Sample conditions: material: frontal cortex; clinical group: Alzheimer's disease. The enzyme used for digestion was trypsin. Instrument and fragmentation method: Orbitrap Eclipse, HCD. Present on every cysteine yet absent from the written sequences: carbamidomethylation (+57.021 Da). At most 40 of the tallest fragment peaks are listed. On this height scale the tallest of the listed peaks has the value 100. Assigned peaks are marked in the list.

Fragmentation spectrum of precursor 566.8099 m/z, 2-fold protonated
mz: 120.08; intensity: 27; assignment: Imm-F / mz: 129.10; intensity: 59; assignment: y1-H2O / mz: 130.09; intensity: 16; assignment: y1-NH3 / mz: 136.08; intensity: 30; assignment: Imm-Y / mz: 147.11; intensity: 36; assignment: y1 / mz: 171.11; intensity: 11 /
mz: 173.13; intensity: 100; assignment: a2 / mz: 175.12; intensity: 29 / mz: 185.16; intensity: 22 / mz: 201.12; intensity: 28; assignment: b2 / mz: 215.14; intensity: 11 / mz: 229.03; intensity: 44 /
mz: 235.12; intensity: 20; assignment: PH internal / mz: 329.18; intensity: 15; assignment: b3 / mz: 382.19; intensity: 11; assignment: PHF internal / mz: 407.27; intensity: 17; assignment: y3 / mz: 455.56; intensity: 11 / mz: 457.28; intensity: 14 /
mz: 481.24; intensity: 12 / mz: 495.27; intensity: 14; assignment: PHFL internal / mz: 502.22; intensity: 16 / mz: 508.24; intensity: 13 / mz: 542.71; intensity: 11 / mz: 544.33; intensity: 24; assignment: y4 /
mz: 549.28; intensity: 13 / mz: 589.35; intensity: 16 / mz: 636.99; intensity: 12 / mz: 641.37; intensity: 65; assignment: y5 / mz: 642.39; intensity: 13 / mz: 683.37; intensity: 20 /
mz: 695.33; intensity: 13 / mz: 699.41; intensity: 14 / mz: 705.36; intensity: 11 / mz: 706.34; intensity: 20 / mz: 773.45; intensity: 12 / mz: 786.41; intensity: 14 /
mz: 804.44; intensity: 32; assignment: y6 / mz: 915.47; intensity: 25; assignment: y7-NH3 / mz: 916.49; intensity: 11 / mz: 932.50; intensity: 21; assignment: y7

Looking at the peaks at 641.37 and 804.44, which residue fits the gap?
The match is tyrosine (Y): gap 163.07, residue mass 163.06.

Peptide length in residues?
Length: 9 residues.

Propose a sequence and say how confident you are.
SLQYPHFLK, firm

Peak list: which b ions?
b2 and b3.

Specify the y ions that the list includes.
y1, y3, y4, y5, y6 and y7.